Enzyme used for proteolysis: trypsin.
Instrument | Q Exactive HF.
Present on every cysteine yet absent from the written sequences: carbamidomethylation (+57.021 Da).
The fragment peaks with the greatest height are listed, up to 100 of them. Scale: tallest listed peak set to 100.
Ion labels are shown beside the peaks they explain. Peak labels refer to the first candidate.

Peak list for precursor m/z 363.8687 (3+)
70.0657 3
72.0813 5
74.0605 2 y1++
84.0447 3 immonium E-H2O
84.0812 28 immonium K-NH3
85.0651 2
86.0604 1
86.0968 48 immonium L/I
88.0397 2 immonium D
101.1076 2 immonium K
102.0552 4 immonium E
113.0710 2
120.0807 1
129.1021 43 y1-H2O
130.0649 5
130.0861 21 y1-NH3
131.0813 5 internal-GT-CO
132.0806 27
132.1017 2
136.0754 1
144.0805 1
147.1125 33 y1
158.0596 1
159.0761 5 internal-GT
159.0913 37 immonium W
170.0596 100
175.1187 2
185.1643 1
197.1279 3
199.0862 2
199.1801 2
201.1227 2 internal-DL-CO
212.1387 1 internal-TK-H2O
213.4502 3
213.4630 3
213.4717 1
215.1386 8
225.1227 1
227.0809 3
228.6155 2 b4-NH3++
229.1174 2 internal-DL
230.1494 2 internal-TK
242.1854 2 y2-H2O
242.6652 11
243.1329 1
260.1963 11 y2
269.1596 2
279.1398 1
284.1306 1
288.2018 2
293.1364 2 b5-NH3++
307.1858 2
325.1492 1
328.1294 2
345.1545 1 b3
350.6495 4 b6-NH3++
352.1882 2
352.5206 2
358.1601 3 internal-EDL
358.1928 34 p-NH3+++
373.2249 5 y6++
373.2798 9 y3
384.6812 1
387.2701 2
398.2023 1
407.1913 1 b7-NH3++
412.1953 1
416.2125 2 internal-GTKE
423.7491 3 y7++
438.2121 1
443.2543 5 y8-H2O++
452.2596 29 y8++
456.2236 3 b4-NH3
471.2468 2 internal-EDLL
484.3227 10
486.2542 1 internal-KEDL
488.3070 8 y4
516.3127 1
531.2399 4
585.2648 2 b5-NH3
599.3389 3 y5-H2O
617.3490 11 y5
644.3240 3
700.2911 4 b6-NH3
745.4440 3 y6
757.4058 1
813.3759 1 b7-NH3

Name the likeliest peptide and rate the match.
WGTKEDLLK - 0.99

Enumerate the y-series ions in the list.
y1, y2, y3, y4, y5, y6, y7 and y8.

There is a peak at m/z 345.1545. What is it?
The peak at m/z 345.1545 comes from b3, that is, the first 3 residues (WGT), charge 1+.